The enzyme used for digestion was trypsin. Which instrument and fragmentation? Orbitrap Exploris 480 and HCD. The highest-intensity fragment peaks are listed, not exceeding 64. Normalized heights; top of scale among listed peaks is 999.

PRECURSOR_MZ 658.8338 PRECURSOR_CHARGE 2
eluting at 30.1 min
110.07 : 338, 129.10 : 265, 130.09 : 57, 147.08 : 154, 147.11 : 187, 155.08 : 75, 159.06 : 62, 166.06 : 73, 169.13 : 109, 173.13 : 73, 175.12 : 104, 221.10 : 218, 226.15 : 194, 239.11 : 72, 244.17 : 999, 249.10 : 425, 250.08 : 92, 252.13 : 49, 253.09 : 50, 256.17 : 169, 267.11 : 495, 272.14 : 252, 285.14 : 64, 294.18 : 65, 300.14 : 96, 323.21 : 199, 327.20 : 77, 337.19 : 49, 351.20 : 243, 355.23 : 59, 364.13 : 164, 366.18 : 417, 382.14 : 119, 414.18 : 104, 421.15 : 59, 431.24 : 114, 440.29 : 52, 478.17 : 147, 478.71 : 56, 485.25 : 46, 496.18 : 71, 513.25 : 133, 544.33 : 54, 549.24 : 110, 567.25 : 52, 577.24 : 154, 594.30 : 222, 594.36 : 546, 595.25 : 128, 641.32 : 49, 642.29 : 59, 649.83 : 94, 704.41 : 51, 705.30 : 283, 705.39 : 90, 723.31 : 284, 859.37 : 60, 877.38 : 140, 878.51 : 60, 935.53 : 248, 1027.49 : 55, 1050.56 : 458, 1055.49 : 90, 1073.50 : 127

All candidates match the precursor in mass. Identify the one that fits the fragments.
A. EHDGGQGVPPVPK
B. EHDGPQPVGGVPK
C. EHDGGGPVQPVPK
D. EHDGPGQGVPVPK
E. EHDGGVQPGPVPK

E

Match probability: 0.99
Interpreted peaks: 147.11 = y1, 244.17 = y2, 440.29 = y4, 594.36 = y6, 878.51 = y9, 935.53 = y10, 1050.56 = y11, 267.11 = b2, 382.14 = b3, 496.18 = b5, 595.25 = b6, 723.31 = b7, 877.38 = b9, 1073.50 = b11, 129.10 = y1-H2O, 130.09 = y1-NH3, 226.15 = y2-H2O, 705.39 = y7-NH3, 249.10 = b2-H2O, 364.13 = b3-H2O, 421.15 = b4-H2O, 478.17 = b5-H2O, 577.24 = b6-H2O, 705.30 = b7-H2O, 859.37 = b9-H2O, 1055.49 = b11-H2O, 239.11 = a2, 567.25 = a6, 649.83 = precursor-H2O++, 155.08 = internal PG, 252.13 = internal PGP, 253.09 = internal HD, 294.18 = internal PVP, 351.20 = internal PGPV, 110.07 = imm. H